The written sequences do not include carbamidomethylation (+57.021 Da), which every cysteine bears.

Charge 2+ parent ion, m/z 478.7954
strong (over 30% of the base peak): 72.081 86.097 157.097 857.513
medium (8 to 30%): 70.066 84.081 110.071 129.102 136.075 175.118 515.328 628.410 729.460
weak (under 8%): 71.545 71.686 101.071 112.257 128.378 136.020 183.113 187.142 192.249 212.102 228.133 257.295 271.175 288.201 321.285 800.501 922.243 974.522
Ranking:
1. VGATLQVLR	0.99
Calculated monoisotopic mass: 955.5815 Da; Share of listed intensity explained: 76%; Backbone bonds with an ion: 7 of 8; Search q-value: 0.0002; Protein match: Rho GTPase activating protein 1 (ARHGAP1, A0ABI7XR39); Taxon: Felis catus; Neutral mass: 955.576 Da; Order not shown by the fragments: Q6-V7
Annotation:
72.081 Imm-V
86.097 Imm-L/I
101.071 Imm-Q
129.102 a2
157.097 b2
175.118 y1
228.133 b3
271.175 y2-17
288.201 y2
515.328 y4
628.410 y5
729.460 y6
800.501 y7
857.513 y8

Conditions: The analysed material came from Felis catus. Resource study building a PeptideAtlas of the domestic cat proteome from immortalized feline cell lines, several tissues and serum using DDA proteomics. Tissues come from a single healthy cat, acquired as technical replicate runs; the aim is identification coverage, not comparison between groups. Cleaved with trypsin. For these measurements the instrument was Q Exactive HF and fragmentation was done by HCD.